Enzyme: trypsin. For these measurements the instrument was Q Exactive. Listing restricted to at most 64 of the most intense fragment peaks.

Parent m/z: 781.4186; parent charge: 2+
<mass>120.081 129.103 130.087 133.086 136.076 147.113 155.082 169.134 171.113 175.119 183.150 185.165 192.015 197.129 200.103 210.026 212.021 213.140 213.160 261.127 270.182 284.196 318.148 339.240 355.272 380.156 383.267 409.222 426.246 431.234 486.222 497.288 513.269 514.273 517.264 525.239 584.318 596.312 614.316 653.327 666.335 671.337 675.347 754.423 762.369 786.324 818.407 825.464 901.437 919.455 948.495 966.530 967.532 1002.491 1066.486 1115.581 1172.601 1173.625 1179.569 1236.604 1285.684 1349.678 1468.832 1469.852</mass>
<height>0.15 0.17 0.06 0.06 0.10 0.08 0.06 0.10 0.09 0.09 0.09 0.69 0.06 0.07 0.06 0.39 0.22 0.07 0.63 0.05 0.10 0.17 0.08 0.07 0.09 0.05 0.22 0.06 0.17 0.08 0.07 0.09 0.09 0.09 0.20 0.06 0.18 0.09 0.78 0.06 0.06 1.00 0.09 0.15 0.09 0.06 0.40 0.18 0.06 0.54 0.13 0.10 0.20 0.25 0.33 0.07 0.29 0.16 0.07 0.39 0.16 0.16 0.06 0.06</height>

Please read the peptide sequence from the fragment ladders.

For the precursor at m/z 781.4186 in charge state 2+, the neutral mass is 1560.823 Da.

y series (read from the C-terminus; start 19.018, water plus a proton):
y1 147.113: +128.095 = K
y(n) 517.264: +370.151 = an unassigned stretch
y(n) 614.316: +97.052 = P
y(n) 671.337: +57.021 = G
y(n) 818.407: +147.070 = F
y(n) 919.455: +101.048 = T
y(n) 1066.486: +147.031 = M(+15.99)
y(n) 1179.569: +113.083 = L/I
y(n) 1236.604: +57.035 = G
y(n) 1349.678: +113.074 = L/I
Interval from the last y ion to the full peptide (MH+): 212.15 = possibly L/I + V

The b series goes from the N-terminus, and its starting value is a proton (1.007):
b2 213.160: +212.153 = possibly L/I + V
b4 383.267: +170.107 = possibly A + V, or G + L/I

The steps fix (212.153 Da)LGLM[Oxidation]TFGP(370.151 Da)K, where a mass stands for residues that they leave open. I and L are not distinguished.

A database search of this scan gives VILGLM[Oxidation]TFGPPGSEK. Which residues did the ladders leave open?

212.153 Da is VI, whose residues add up to 212.152.
370.151 Da is PGSE, whose residues add up to 370.149.
Peptide mass: 1560.822 Da (calculated).

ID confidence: 0.99
Peak assignments: {"147.113": "y1 +K", "517.264": "y5", "614.316": "y6 +P", "671.337": "y7 +G", "818.407": "y8 +F", "919.455": "y9 +T", "1066.486": "y10 +M[Oxidation]", "1179.569": "y11 +L", "1236.604": "y12 +G", "1349.678": "y13 +L", "675.347": "y13^2+", "213.160": "b2 +VI", "383.267": "b4 +LG", "129.103": "y1-18", "130.087": "y1-17", "596.312": "y6-18", "653.327": "y7-18", "901.437": "y9-18", "1002.491": "y10-64", "525.239": "y10-17^2+", "1115.581": "y11-64", "1172.601": "y12-64", "1285.684": "y13-64", "666.335": "y13-18^2+", "185.165": "a2", "355.272": "a4", "155.082": "internal-GP", "171.113": "internal-LG", "261.127": "internal-LM[Oxidation]", "284.196": "internal-ILG", "318.148": "internal-GLM[Oxidation]", "431.234": "internal-LGLM[Oxidation]", "120.081": "immonium F"}